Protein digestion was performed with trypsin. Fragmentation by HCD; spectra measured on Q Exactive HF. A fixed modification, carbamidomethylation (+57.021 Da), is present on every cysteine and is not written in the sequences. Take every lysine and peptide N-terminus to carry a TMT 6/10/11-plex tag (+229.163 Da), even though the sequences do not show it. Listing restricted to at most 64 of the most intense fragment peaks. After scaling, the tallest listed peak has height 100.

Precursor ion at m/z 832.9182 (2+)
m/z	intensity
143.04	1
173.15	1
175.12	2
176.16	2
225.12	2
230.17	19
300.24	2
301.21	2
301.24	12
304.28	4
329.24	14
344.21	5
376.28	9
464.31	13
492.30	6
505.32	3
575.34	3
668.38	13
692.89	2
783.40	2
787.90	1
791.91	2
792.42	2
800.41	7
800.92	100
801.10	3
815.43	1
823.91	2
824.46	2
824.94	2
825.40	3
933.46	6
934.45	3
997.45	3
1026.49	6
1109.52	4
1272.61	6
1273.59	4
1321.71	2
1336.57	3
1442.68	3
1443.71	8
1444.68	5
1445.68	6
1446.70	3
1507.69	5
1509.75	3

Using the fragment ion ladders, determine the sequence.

Precursor: m/z 832.9182; charge: 2+; neutral mass: 1663.822 Da.

In the y series, reading runs from the C-terminus and begins at water plus a proton (19.018):
y1 376.28: +357.26 = K(+229.16)
y2 505.32: +129.04 = E
y3 668.38: +163.06 = Y
y4 783.40: +115.02 = D
y ion 1026.49: +243.09 = a mass that would fit D + Q, or E + N, or G + W
Interval from the last y ion to the full peptide (MH+): 638.34 = residues not identified by this step

b ions read from the N-terminal end; the starting point is a proton (1.007):
b1 329.24: +328.23 = V with the terminal +229.16
b2 492.30: +163.06 = Y
b ion 997.45: +505.15 = residues not identified by this step
From the final b ion to the whole peptide (MH+ minus water): 649.37 = residues not identified by this step

Joining the ladders at b 492.30 and y 1026.49: 147.05 = M(+15.99)

That gives VYM(ox)<243.09>DYEK; these steps do not settle the rest.

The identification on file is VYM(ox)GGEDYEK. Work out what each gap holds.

Gap 243.09 -> GGE (243.086)
Peptide mass: 1663.817 Da (calculated).

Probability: 0.99
Fragment ions: precursor-CH4SO++ at 800.92 | cleaved tag at 230.17 | b1+ at 329.24 | y3+ at 668.38 | a2+ at 464.31 | a1+ at 301.24 | y1+ at 376.28 | y7+ at 1026.49 | b2+ at 492.30 | b3-CH4SO+ at 575.34 | b7+ at 997.45 | y9+ at 1336.57 | y2+ at 505.32 | y4+ at 783.40 | precursor-H2O++ at 823.91